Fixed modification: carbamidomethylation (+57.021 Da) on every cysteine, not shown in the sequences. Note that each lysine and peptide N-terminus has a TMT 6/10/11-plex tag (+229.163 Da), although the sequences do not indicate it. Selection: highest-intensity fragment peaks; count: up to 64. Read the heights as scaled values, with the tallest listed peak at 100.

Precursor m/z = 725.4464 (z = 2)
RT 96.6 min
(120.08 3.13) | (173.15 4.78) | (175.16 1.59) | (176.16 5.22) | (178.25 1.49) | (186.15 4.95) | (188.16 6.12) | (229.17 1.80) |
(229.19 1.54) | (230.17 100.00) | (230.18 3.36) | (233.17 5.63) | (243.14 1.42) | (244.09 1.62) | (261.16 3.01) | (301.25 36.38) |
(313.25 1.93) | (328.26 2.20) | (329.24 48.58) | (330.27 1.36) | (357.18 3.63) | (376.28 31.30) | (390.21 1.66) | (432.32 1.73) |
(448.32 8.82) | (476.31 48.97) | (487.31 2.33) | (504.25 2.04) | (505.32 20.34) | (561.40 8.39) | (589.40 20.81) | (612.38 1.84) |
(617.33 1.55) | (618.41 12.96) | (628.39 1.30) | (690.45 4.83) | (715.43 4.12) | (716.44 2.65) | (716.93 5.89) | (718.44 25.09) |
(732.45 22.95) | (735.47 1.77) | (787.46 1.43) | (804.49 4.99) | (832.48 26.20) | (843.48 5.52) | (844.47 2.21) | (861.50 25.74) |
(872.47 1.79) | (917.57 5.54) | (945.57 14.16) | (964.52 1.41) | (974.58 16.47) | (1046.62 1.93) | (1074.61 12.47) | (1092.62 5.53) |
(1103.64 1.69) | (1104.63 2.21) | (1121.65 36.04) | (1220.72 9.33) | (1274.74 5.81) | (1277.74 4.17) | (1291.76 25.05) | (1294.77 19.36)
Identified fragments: [(376.28, "y1"), (505.32, "y2"), (618.41, "y3"), (732.45, "y4"), (861.50, "y5"), (974.58, "y6"), (1121.65, "y7"), (329.24, "b1"), (476.31, "b2"), (589.40, "b3"), (718.44, "b4"), (832.48, "b5"), (945.57, "b6"), (1074.61, "b7"), (487.31, "y2-18"), (715.43, "y4-17"), (843.48, "y5-18"), (844.47, "y5-17"), (1103.64, "y7-18"), (1104.63, "y7-17"), (301.25, "a1"), (448.32, "a2"), (561.40, "a3"), (690.45, "a4"), (804.49, "a5"), (917.57, "a6"), (1046.62, "a7"), (716.44, "prec-18(2+)"), (716.93, "prec-17(2+)"), (233.17, "int(FI-28)"), (243.14, "int(IE)"), (244.09, "int(EN)"), (261.16, "int(FI)"), (357.18, "int(IEN)"), (390.21, "int(FIE)"), (504.25, "int(FIEN)"), (120.08, "F immonium"), (230.17, "whole tag")]
Best candidate: VFIENLEK [secure]
Mods: only the fixed ones
Formula: C62[13C]8H114N12[15N]2O18
Theoretical neutral mass: 1448.8645 Da
Error: +9.5 ppm
Share of listed intensity explained: 83%
Source protein: DEAD/DEAH box helicase domain protein (Dhaf_0631, B8FV51)
Protein positions: 264-271
Protein's organism: Desulfitobacterium hafniense
Precursor neutral mass: 1448.878 Da

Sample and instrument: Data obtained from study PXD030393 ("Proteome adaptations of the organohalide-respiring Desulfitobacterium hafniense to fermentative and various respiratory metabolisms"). The sample originates from Desulfitobacterium hafniense DCB-2. Proteins were cut into peptides with trypsin. The mass spectrometer used was Orbitrap Fusion Lumos, with HCD as the fragmentation method.